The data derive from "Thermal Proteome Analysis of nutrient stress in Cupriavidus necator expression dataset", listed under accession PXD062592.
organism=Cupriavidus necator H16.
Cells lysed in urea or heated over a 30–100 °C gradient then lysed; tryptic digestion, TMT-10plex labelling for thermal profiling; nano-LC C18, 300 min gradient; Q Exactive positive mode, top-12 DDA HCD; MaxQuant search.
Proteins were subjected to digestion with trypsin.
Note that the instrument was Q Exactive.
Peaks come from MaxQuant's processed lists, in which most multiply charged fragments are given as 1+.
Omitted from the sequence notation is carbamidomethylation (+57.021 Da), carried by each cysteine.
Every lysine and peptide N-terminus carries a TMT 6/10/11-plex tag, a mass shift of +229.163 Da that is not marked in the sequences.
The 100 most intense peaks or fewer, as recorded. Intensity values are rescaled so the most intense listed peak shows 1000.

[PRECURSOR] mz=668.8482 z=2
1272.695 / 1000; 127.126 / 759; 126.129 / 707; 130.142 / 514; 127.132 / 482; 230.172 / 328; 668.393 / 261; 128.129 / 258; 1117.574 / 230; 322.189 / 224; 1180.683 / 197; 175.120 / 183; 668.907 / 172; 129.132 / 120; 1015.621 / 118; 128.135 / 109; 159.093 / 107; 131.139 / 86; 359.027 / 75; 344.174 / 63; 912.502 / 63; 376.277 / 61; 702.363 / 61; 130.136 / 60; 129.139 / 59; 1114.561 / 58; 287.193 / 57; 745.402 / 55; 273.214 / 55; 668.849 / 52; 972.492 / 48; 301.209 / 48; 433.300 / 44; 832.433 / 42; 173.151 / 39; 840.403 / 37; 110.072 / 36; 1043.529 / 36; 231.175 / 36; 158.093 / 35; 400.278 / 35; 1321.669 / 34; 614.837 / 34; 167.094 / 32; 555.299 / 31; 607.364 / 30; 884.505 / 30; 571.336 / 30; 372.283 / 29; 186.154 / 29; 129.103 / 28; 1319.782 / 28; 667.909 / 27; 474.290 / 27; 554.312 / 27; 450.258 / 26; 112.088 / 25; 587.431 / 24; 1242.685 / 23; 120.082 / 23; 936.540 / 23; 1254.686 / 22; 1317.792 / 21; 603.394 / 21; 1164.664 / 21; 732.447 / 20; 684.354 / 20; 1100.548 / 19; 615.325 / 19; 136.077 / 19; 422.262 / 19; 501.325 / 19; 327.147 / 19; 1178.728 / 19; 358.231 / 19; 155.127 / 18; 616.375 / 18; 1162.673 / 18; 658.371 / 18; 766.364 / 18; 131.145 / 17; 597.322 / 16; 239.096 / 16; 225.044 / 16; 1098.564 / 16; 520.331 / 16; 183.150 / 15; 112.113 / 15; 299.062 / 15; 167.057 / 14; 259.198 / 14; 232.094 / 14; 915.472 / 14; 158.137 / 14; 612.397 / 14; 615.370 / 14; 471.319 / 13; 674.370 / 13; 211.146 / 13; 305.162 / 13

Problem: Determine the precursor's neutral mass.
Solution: By the relation M = (m/z − 1.00728) × 2, M is 1335.682 Da.

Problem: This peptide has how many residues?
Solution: 10 residues.

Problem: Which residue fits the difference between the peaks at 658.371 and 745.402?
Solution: Measured gap 87.031 versus residue mass 87.032: a match to serine (S).

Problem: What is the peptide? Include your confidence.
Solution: AGM(ox)SSSPLWR, 0.99

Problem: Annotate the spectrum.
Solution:
mz,ion
112.088,imm(R-NH3)
126.129,reporter ion
127.126,reporter ion
127.132,reporter ion
128.129,reporter ion
128.135,reporter ion
129.132,reporter ion
129.139,reporter ion
130.136,reporter ion
130.142,reporter ion
131.139,reporter ion
131.145,reporter ion
158.093,y1-NH3
159.093,imm(W)
175.120,y1
230.172,whole tag
231.175,whole tag 13C
273.214,a1
301.209,b1
344.174,y2-NH3
358.231,b2
474.290,y3
554.312,y4-NH3
571.336,y4
658.371,y5
668.849,p++
702.363,b6-CH4SO
745.402,y6
766.364,b6
832.433,y7
912.502,b8-CH4SO
915.472,y8-CH4SO
972.492,y9-CH4SO